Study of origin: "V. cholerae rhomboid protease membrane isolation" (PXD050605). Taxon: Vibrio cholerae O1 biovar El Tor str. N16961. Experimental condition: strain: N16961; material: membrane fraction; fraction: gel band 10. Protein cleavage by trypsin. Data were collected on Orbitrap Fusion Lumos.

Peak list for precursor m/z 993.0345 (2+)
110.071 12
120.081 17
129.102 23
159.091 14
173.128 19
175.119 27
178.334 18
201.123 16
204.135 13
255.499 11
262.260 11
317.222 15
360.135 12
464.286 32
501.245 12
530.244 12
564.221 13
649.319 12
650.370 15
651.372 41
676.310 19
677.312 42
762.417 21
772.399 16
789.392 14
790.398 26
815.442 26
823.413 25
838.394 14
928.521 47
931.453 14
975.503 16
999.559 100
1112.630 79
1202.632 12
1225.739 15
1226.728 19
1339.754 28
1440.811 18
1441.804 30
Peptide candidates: {"SISEQTNLLALNAAIEAAR": "80%", "SLSEQTNLLALNAAIEAAR": "15%"}
The I/L forms fit the peaks equally well.
Measured neutral mass: 1984.054 Da
Fragment matches (best match): y1 at 175.119 | y8 at 815.442 | y9 at 928.521 | y10 at 999.559 | y11 at 1112.630 | y12 at 1225.739 | y13 at 1339.754 | y14 at 1440.811 | b2 at 201.123 | a2 at 173.128 | y14+i at 1441.804